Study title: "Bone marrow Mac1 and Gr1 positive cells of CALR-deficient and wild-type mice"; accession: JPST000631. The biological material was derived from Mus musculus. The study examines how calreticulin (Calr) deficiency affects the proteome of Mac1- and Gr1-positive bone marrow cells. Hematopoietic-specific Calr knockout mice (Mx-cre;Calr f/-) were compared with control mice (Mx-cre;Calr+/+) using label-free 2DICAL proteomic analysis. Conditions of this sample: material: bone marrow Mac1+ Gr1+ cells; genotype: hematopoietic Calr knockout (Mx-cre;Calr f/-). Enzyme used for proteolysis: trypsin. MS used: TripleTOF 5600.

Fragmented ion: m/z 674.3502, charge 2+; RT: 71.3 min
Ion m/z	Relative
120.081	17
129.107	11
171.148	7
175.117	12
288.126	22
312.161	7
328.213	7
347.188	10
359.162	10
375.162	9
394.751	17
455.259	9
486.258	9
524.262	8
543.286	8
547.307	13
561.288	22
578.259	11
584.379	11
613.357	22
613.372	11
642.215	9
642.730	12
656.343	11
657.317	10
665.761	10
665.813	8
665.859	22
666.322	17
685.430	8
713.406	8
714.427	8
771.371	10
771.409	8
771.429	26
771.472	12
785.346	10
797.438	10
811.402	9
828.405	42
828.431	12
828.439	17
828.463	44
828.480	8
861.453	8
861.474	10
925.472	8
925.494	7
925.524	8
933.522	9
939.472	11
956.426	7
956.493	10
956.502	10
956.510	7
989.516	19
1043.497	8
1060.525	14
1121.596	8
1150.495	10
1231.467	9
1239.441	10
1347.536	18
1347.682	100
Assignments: {"175.117": "y1+ +R", "613.372": "y5+", "714.427": "y6+ +T", "861.453": "y7+ +M[+15.9949]", "989.516": "y8+ +Q", "1060.525": "y9+ +A", "288.126": "b3+ +SEA", "359.162": "b4+ +A", "925.524": "y8-CH4SO+", "486.258": "y8-H2O++", "1043.497": "y9-NH3+", "665.813": "precursor-NH3++", "1347.682": "precursor+"}
Rank 1: SEAAQM[+15.9949]TPEVLR (0.90)
PTMs: oxidation on M6
Theoretical neutral mass: 1346.6500 Da
Error: +26.6 ppm
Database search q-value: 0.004
Species: Mus musculus
Observed mass: 1346.686 Da
Residues the ladder does not order: S1-A3, P8-L11